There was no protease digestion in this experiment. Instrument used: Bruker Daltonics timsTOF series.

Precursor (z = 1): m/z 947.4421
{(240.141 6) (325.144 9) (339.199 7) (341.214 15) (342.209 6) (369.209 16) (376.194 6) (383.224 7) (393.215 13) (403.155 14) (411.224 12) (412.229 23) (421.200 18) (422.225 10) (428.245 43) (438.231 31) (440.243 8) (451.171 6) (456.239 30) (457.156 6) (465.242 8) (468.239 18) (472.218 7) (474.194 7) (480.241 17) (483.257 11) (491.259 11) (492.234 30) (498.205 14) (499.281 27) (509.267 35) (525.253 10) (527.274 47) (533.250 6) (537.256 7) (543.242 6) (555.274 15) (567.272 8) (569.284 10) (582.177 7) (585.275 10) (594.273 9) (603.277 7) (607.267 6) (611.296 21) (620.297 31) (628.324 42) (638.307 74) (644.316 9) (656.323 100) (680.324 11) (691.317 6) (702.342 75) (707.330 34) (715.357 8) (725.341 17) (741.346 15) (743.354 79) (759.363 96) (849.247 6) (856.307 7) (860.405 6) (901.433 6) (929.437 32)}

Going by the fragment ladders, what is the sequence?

The precursor has m/z 947.4421 and charge 1+, which gives a neutral mass of 946.435 Da.

y series, read from the C-terminus, starting from water plus a proton (19.018):
y? 702.342: +683.324 = a gap of unknown composition
y? 759.363: +57.021 = G
y? 860.405: +101.042 = T
Remaining mass between the last y ion and MH+: 87.04 = S

The b ladder begins at 1.007 (a proton) and is read from the N-terminus:
b? 456.239: +455.232 = a gap of unknown composition
b? 527.274: +71.035 = A
b? 656.323: +129.049 = E
b? 743.354: +87.031 = S
Last b ion to whole peptide (MH+, less water): 186.08 = W

Between the cleavages of b 456.239 and y 702.342, by the precursor mass: 210.13 = perhaps L/I + P (order unknown)

From these steps alone: STG[gap 210.13]AESW.

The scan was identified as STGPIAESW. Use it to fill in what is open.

210.13 = PI (calculated 210.137)
Its calculated mass is 946.440 Da, and the precursor gives 946.435.

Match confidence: almost certain
Fragment annotation: 325.144 b4-H2O; 339.199 internal GPIA; 369.209 internal TGPI; 403.155 y3-H2O; 411.224 internal PIAE; 428.245 a5; 438.231 b5-H2O; 456.239 b5; 474.194 y4-H2O; 499.281 a6; 509.267 b6-H2O; 527.274 b6; 628.324 a7; 638.307 b7-H2O; 656.323 b7; 702.342 y6; 715.357 a8; 725.341 b8-H2O; 741.346 y7-H2O; 743.354 b8; 759.363 y7; 860.405 y8; 929.437 prec-H2O